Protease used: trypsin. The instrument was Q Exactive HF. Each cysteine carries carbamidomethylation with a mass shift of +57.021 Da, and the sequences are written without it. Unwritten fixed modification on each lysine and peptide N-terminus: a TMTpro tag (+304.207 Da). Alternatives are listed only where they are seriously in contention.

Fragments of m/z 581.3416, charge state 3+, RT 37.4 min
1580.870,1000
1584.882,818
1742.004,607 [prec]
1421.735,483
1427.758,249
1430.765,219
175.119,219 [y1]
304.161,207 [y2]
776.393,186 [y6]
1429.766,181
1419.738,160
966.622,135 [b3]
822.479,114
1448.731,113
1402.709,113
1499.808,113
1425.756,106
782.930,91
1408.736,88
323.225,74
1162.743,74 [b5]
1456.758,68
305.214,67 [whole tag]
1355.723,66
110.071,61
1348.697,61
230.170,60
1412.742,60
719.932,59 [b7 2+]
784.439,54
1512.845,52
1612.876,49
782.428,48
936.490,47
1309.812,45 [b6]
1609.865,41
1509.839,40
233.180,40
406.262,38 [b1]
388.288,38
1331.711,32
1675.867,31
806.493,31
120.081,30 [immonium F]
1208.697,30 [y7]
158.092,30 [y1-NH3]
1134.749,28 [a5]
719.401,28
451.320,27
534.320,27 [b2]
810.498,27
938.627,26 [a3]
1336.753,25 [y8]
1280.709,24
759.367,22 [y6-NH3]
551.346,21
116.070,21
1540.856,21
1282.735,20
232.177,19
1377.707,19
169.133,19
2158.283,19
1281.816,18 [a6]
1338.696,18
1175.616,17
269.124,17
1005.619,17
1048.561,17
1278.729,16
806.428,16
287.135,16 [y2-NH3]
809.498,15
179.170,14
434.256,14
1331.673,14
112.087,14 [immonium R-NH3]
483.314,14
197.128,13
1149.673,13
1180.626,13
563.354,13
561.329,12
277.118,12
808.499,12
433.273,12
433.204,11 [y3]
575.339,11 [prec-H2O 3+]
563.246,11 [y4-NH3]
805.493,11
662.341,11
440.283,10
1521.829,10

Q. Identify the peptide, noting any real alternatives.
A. TQKPVFEER
How sure: confident

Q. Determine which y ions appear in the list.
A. y1, y2, y3, y6, y7 and y8.

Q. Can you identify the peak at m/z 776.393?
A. m/z 776.393 is due to y6, that is, the last 6 residues (PVFEER), charge 1+.

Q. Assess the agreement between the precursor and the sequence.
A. Theoretical m/z = 581.3413, thus error = +0.6 ppm.

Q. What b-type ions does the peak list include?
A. b1, b2, b3, b5, b6 and b7.